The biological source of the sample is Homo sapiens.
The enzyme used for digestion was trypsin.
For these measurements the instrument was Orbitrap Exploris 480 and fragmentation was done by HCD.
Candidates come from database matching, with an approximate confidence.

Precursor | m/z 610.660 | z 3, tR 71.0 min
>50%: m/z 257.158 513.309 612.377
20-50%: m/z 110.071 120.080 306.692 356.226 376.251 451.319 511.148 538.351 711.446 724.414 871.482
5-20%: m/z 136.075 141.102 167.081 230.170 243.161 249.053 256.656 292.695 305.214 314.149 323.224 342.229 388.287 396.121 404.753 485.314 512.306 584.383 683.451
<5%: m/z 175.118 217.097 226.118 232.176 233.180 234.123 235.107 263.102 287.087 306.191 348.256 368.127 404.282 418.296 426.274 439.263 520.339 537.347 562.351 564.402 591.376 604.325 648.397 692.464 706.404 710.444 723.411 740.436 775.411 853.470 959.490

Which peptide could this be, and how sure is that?
(tmtpro)-AHVVPC(triox)FDASK(tmtpro)
Confidence: 90%
Competing matches: none found

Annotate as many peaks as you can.
immonium H: 110.07
immonium F: 120.08
int FD-CO: 235.11
int PC(triox): 249.05
b2^2: 257.16
int FD: 263.10
whole tag: 305.21
b3^2: 306.69
a1: 348.26
b4^2: 356.23
b1: 376.25
int PC(triox)F: 396.12
b5^2: 404.75
y1: 451.32
a2: 485.31
int PC(triox)FD: 511.15
b2: 513.31
y2-H2O: 520.34
y2: 538.35
a3: 584.38
y3-H2O: 591.38
b3: 612.38
a4: 683.45
y4-H2O: 706.40
b4: 711.45
y4: 724.41
y5-H2O: 853.47
y5: 871.48
b6: 959.49

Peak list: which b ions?
b1, b2, b3, b4, b5 and b6.

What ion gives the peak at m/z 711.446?
m/z 711.446 is labelled b4, which refers to the first 4 residues (AHVV), charge 1+.

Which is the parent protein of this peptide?
Filamin-A (FLNA, P21333), residues 1152 to 1162.